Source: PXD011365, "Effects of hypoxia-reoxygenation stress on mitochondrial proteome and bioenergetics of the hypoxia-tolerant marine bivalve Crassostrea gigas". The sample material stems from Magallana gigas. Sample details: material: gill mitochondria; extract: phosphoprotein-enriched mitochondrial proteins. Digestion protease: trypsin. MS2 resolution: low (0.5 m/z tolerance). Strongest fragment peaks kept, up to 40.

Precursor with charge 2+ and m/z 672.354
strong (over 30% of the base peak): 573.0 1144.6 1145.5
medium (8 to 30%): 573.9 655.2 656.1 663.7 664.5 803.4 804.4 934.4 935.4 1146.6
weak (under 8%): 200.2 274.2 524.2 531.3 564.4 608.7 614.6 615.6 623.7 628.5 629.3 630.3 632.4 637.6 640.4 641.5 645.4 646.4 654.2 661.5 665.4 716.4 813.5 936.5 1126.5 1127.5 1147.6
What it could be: {"AKPIMSANPSEAK": "firm"}
Theoretical neutral mass: 1342.6915 Da
Intensity explained: 47%
Bonds covered: 6 of 12
Measured neutral mass: 1342.693 Da
Peak identities:
mz,ion
573.0,y11 2+
1144.6,y11
663.7,precursor-H2O 2+
803.4,y8
934.4,y9
804.4,y8 M+1
645.4,y6
531.3,y5
716.4,y7
813.5,b8